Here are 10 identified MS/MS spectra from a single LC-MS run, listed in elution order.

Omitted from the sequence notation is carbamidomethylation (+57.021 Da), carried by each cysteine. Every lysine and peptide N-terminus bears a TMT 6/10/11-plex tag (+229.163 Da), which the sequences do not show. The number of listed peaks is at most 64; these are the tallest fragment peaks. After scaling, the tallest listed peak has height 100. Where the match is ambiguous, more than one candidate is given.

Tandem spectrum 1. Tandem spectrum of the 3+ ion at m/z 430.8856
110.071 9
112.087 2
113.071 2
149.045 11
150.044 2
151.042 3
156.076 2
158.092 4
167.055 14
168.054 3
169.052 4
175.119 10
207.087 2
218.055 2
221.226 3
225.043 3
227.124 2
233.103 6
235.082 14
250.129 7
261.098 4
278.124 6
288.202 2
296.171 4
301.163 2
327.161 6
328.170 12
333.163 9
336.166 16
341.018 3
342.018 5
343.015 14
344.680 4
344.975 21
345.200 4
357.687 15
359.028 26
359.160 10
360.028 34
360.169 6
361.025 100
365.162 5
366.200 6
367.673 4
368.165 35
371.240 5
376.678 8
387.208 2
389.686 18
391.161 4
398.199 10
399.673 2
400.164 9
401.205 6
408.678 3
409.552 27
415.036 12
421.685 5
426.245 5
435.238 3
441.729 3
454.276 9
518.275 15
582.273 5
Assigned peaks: y_1 +R at 175.119; b_1 +D at 345.200; b_5++ at 401.205; y_1-NH3 at 158.092; y_4-CH4SO at 426.245; precursor-CH4SO+++ at 409.552; R-NH3 immonium at 112.087
Best match: DQGRDPAM[+15.9949]R (90%)
Mods: oxidation on M8

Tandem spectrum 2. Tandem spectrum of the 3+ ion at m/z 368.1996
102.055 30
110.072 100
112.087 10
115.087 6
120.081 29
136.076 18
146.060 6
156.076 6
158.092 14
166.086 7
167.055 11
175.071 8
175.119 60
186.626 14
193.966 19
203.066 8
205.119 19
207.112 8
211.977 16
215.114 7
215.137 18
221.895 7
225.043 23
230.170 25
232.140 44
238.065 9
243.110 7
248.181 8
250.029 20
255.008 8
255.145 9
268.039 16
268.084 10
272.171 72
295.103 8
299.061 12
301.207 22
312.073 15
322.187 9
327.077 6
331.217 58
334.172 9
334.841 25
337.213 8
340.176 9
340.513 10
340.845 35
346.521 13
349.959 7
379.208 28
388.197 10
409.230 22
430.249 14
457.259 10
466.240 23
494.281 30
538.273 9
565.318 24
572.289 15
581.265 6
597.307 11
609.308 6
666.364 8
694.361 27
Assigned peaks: y_1 +R at 175.119; y_2 +P at 272.171; y_3 +H at 409.230; y_3++ at 205.119; y_4 +E at 538.273; y_5 +A at 609.308; b_1 +T at 331.217; b_2 +Y at 494.281; b_3 +A at 565.318; b_4 +E at 694.361; y_1-NH3 at 158.092; y_2-NH3 at 255.145; a_4 at 666.364; E immonium at 102.055; H immonium at 110.072; R-NH3 immonium at 112.087; Y immonium at 136.076; tag ion at 230.170
Best match: TYAEHPR (99%)
Mods: only the fixed ones

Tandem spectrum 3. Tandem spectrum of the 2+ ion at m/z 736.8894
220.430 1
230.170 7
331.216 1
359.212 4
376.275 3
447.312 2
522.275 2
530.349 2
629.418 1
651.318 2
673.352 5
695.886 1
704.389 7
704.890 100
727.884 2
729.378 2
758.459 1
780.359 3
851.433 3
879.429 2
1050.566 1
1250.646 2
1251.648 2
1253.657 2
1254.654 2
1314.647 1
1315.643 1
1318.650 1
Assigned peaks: y_1 +K at 376.275; y_2 +A at 447.312; b_1 +E at 359.212; b_2 +Y at 522.275; b_3 +E at 651.318; b_4 +E at 780.359; b_5 +V at 879.429; y_3-CH4SO at 530.349; y_4-CH4SO at 629.418; y_5-CH4SO at 758.459; y_7-CH4SO at 1050.566; a_1 at 331.216; a_5 at 851.433; precursor-CH4SO++ at 704.890; precursor-H2O++ at 727.884; tag ion at 230.170
Best match: EYEEVM[+15.9949]AK (90%)
Mods: oxidation on M6

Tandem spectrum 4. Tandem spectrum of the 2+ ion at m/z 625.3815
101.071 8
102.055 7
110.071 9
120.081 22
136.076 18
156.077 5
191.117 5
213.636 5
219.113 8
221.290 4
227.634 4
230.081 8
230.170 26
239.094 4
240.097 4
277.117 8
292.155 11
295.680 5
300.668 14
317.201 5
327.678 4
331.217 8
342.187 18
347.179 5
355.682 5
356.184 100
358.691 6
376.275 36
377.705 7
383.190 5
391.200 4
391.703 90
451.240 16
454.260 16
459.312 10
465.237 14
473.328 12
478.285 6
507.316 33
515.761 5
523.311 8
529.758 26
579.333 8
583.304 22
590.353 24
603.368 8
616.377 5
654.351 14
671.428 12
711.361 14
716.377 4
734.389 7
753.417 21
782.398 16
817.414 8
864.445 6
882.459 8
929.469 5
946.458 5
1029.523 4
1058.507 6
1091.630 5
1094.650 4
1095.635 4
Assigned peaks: y_1 +K at 376.275; y_2 +P at 473.328; y_4 +PT at 671.428; b_1 +T at 331.217; b_2 +F at 478.285; b_3 +T at 579.333; precursor-H2O++ at 616.377; F immonium at 120.081; tag ion at 230.170
Best match: TFTPTPK (90%)
Mods: only the fixed ones
Further peaks fit a co-eluting peptide: SHEQAFEYMM[+15.9949]K (3+, m/z 625.64): b_2 at 454.260; y_2 at 523.311; b_3 at 583.304; y_3 at 654.351; b_4 at 711.361; b_5 at 782.398; y_4 at 817.414; b_6 at 929.469; y_5 at 946.458; b_7 at 1058.507

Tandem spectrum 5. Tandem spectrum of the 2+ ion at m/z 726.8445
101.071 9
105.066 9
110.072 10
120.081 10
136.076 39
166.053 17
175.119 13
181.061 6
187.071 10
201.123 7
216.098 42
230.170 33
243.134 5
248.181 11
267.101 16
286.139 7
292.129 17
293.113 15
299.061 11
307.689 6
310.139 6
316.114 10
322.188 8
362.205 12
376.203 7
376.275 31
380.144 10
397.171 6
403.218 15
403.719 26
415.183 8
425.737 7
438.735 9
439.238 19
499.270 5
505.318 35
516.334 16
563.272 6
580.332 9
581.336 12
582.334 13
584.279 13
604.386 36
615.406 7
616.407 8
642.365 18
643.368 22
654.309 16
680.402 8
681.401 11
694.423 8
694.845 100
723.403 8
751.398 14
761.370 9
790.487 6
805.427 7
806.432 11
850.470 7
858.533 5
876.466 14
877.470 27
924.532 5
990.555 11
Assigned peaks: y_1 +R at 175.119; b_4 at 761.370; precursor-CH4SO++ at 694.845; tag ion at 230.170
Best match: SWEELPCM[+15.9949]R (90%)
Mods: oxidation on M8

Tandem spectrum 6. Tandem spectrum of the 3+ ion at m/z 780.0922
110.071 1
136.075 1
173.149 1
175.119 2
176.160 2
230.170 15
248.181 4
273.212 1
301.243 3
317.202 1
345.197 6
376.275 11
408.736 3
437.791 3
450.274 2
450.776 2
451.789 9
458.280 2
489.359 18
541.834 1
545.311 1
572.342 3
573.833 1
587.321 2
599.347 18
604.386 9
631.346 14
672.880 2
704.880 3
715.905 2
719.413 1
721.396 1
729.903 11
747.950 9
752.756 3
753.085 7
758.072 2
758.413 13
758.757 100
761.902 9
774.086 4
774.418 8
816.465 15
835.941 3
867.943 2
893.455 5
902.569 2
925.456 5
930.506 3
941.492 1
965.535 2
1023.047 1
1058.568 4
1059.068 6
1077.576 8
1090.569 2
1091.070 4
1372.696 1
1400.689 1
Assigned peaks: y_1 +K at 376.275; y_2 +I at 489.359; y_3 +D at 604.386; y_4 +D at 719.413; y_5 +P at 816.465; y_5++ at 408.736; y_6 +N at 930.506; y_7 +F at 1077.576; b_1 +D at 345.197; b_2 +L at 458.280; b_3 +S at 545.311; b_4 +K at 902.569; b_4++ at 451.789; b_6++ +PM[+15.9949] at 573.833; b_7++ +D at 631.346; b_8++ +F at 704.880; b_9++ +N at 761.902; b_11++ +PD at 867.943; b_12++ +D at 925.456; y_10-CH4SO at 1372.696; a_1 at 317.202; precursor-CH4SO+++ at 758.757; precursor-H2O+++ at 774.086; precursor-NH3+++ at 774.418; tag ion at 230.170
Best match: DLSKPM[+15.9949]DFNPDDIK (99%)
Mods: oxidation on M6

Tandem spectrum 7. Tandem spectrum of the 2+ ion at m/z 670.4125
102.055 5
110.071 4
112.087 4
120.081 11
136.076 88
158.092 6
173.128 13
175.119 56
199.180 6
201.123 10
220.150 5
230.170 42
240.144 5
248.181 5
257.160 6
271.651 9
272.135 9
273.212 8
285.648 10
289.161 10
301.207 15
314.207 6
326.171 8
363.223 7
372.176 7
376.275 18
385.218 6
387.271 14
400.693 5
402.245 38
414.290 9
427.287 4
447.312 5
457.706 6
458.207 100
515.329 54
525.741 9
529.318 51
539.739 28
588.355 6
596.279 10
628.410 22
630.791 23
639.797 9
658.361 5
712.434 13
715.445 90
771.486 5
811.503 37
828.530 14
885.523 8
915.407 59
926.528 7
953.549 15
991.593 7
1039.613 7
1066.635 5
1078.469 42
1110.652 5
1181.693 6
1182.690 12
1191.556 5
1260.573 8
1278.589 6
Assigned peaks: y_1 +R at 175.119; y_3 +LV at 387.271; y_6 +PVE at 712.434; y_7 +V at 811.503; y_8 +D at 926.528; y_9 +L at 1039.613; b_1 +A at 301.207; b_2 +L at 414.290; b_3 +D at 529.318; b_7 at 953.549; b_8 +L at 1066.635; y_1-NH3 at 158.092; y_2-NH3 at 257.160; a_1 at 273.212; int(PVE) at 326.171; E immonium at 102.055; R-NH3 immonium at 112.087; tag ion at 230.170
Best match: ALDVPVELVR (99%)
Mods: only the fixed ones

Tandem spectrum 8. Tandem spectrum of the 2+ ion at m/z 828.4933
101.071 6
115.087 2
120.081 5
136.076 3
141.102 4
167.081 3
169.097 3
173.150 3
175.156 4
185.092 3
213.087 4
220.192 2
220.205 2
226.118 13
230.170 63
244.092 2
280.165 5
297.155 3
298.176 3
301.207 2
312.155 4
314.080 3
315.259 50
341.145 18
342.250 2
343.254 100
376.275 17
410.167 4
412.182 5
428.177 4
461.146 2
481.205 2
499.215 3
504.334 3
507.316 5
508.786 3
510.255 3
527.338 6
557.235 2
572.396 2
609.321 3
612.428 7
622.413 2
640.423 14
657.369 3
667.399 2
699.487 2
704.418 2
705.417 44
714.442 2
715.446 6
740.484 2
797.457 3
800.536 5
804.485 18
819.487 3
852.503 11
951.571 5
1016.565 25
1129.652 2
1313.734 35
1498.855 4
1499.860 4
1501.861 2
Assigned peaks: y_1 +K at 376.275; y_2 +M at 507.316; y_4 +PT at 705.417; y_5 +V at 804.485; y_7 +PD at 1016.565; y_7++ at 508.786; y_8 +L at 1129.652; y_10 +PS at 1313.734; y_10++ at 657.369; b_1 +I at 343.254; b_3 +PS at 527.338; b_4 +L at 640.423; b_6 +PD at 852.503; b_7 +V at 951.571; b_4-H2O at 622.413; a_1 at 315.259; a_4 at 612.428; precursor-H2O++ at 819.487; int(PS-H2O) at 167.081; int(PS) at 185.092; int(PD) at 213.087; int(PSL-H2O) at 280.165; int(PSL) at 298.176; int(PDV) at 312.155; int(PSLPD) at 510.255; int(PSLPDV) at 609.321; tag ion at 230.170
Best match: IPSLPDVPTMK (99%)
Mods: only the fixed ones

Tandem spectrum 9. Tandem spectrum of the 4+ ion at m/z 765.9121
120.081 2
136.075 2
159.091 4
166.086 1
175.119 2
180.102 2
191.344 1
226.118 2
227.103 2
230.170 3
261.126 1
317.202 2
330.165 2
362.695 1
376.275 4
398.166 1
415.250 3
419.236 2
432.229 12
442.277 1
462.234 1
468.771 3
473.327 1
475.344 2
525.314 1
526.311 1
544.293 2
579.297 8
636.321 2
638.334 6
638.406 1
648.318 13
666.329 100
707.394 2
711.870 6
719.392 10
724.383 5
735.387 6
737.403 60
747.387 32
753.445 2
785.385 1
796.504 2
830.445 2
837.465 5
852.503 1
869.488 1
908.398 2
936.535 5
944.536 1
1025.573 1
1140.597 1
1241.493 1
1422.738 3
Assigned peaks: y_1 +R at 175.119; y_4 +HTI at 526.311; y_7 +ETI at 869.488; y_9 +GV at 1025.573; y_10 +D at 1140.597; y_13 +PGQ at 1422.738; y_13++ at 711.870; y_14++ +M[+15.9949] at 785.385; b_2 +AN at 415.250; b_5 +PPD at 724.383; b_6 +I at 837.465; b_7 +V at 936.535; tag ion at 230.170
Best match: ANPPDIVITDIIM[+15.9949]PGQDGVETIHTIR (90%)
Mods: oxidation on M13

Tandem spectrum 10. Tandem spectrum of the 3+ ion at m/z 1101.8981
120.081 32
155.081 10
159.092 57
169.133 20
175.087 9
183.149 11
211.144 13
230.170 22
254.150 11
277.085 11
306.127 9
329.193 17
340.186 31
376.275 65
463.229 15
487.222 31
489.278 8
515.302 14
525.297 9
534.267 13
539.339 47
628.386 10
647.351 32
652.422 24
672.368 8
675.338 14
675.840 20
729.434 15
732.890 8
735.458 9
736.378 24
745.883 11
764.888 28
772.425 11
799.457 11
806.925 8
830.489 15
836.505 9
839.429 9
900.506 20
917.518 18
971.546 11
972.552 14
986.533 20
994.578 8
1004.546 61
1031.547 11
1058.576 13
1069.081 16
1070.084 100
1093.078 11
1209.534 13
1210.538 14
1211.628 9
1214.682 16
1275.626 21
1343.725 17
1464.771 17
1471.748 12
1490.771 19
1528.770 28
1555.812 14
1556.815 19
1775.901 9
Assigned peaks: y_1 +K at 376.275; y_2 +Y at 539.339; y_3 +I at 652.422; y_4 +M[+15.9949] at 799.457; y_5 +T at 900.506; y_6 +A at 971.546; y_7 +S at 1058.576; y_9 +GC at 1275.626; y_11 +PV at 1471.748; y_11++ at 736.378; y_12 +G at 1528.770; y_12++ at 764.888; b_3 +LGD at 515.302; b_4 +L at 628.386; b_5 +T at 729.434; b_6 +T at 830.489; b_7 +S at 917.518; b_8 +S at 1004.546; b_10 +PL at 1214.682; b_11 +E at 1343.725; b_12 +M[+15.9949] at 1490.771; b_14 +WV at 1775.901; y_4-CH4SO at 735.458; y_5-CH4SO at 836.505; y_7-CH4SO at 994.578; y_9-CH4SO at 1211.628; y_12-CH4SO at 1464.771; y_12-CH4SO++ at 732.890; b_8-H2O at 986.533; int(GP) at 155.081; int(PL-CO) at 183.149; int(PL) at 211.144; int(VGP) at 254.150; int(EM[+15.9949]) at 277.085; int(PLE) at 340.186; int(PLEM[+15.9949]) at 487.222; W immonium at 159.092; tag ion at 230.170; y_6 M+1 at 972.552
Best match: LGDLTTSSPLEM[+15.9949]WVGPVGCSATM[+15.9949]IYK (99%)
Mods: oxidation on M12 and oxidation on M23

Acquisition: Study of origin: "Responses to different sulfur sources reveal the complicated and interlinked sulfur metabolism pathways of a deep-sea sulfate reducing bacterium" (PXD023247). Species sampled: Oceanidesulfovibrio marinus. Conditions of this sample: run type: fraction series; strain: CS1; material: cells. The digesting enzyme was trypsin. MS instrument: Q Exactive Plus | fragmentation: HCD.